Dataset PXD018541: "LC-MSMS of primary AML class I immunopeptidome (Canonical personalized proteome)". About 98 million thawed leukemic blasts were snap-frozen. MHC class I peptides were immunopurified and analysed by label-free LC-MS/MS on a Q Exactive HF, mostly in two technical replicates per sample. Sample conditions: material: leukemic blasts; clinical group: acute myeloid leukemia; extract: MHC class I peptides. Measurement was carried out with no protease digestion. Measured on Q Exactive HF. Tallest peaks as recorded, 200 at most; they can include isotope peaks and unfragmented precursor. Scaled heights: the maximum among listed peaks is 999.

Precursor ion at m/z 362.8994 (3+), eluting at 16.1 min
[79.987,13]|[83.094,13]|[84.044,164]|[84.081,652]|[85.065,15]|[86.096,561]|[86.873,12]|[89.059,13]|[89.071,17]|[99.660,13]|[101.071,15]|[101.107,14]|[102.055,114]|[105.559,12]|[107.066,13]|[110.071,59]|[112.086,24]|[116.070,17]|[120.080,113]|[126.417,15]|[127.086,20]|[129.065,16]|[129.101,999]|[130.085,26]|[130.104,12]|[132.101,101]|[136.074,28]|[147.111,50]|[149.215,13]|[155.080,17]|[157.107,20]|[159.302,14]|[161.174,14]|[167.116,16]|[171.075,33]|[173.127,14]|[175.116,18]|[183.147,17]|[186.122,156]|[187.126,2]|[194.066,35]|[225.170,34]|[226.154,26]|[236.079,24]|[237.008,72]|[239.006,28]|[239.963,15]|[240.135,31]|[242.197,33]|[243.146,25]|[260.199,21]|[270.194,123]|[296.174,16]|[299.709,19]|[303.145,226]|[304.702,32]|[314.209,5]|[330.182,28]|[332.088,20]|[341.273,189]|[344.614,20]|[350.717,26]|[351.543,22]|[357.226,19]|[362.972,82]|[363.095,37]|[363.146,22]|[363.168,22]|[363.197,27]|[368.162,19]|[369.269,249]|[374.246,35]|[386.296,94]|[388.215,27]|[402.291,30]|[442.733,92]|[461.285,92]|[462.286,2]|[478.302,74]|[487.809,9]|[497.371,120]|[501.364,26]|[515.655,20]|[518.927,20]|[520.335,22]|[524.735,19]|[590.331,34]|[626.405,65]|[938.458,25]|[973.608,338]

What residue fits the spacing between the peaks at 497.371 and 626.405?
The gap is 129.034, which matches glutamate (E), residue mass 129.043.

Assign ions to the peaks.
132.101 -> y(1)+ +L; 260.199 -> y(2)+ +K; 374.246 -> y(4)+ +GG; 461.285 -> y(5)+ +S; 590.331 -> y(6)+ +E; 270.194 -> b(2)+ +RI; 369.269 -> b(3)+ +V; 497.371 -> b(4)+ +K; 626.405 -> b(5)+ +E; 357.226 -> b(6)++ +S; 478.302 -> b(9)++ +GGK; 350.717 -> y(7)-H2O++; 127.086 -> b(2)-NH3++; 304.702 -> b(5)-H2O++; 242.197 -> a(2)+; 341.273 -> a(3)+; 243.146 -> internal GGK; 330.182 -> internal SGGK; 84.044 -> imm(E-H2O); 84.081 -> imm(K-NH3); 86.096 -> imm(L/I); 101.107 -> imm(K); 102.055 -> imm(E); 112.086 -> imm(R-NH3); 462.286 -> y(5)+ isotope

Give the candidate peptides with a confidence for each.
RIVKESGGKL
Estimated confidence: 99%

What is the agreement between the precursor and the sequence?
Error in ppm: +19.0 (calculated m/z 362.8925).

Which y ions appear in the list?
y1, y2, y4, y5 and y6.